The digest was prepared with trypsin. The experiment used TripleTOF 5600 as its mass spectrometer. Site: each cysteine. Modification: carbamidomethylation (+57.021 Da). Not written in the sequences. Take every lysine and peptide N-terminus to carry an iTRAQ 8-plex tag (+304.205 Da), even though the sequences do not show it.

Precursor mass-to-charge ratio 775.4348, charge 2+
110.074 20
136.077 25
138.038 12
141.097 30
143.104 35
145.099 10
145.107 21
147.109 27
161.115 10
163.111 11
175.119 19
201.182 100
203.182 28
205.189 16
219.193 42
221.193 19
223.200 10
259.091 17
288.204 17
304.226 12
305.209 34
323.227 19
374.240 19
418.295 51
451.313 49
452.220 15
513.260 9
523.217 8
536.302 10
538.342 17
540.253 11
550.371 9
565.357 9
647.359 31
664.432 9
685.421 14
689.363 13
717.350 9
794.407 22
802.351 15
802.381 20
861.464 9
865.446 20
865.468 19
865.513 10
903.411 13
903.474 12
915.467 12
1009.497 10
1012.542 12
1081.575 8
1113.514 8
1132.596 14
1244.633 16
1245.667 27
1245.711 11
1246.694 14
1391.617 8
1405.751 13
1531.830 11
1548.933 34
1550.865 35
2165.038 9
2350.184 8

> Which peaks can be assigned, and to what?
305.209 whole tag
418.295 b1
451.313 y1
538.342 y2
647.359 b3
685.421 y3
865.468 b5
1012.542 b6
1081.575 b7-H2O
1132.596 y7

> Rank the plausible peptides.
LNDFAFSK (confidence 0.99)